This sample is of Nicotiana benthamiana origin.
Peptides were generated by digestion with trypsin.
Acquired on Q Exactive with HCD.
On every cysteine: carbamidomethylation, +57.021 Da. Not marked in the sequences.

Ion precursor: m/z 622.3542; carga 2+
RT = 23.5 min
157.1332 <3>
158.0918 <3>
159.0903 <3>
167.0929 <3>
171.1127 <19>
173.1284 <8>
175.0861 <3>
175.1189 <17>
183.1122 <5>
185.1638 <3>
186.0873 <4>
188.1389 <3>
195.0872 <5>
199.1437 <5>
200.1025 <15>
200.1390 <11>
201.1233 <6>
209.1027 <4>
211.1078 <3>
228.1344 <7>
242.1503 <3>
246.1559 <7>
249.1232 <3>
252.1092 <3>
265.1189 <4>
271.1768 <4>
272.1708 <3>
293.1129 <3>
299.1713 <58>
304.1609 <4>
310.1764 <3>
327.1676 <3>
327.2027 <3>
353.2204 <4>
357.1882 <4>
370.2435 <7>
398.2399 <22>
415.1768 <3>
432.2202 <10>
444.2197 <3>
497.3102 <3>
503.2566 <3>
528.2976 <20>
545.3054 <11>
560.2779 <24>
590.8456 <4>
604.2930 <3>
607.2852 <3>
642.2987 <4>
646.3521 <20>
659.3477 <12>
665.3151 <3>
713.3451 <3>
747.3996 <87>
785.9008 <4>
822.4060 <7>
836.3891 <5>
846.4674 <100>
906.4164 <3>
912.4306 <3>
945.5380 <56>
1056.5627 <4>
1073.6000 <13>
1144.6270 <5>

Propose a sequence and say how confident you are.
VAQVVTTLQER
Posterior probability: 0.99
Close rivals: -

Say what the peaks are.
158.0918 (y1-NH3); 171.1127 (b2); 173.1284 (int(VT-CO)); 175.1189 (y1); 183.1122 (int(VT-H2O)); 199.1437 (int(VV)); 200.1025 (int(AQ)); 200.1390 (int(QV-CO)); 201.1233 (int(VT)); 228.1344 (int(QV)); 242.1503 (int(LQ)); 271.1768 (a3); 299.1713 (b3); 304.1609 (y2); 327.2027 (int(QVV)); 370.2435 (a4); 398.2399 (b4); 432.2202 (y3); 497.3102 (b5); 528.2976 (y9-H2O++); 545.3054 (y4); 646.3521 (y5); 747.3996 (y6); 846.4674 (y7); 945.5380 (y8); 1056.5627 (y9-NH3); 1073.6000 (y9); 1144.6270 (y10)

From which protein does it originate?
ATP synthase subunit alpha, chloroplastic (atpA, Q3C1H4, Nicotiana sylvestris), residues 206 to 216; it is shared, with other genes numbering 1.

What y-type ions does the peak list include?
y1, y2, y3, y4, y5, y6, y7, y8, y9 and y10.

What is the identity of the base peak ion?
The ion at m/z 846.4674 is y7, corresponding to the last 7 residues (VTTLQER), charge 1+.

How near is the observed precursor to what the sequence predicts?
That is an error of +0.5 ppm, since the calculated m/z is 622.3539.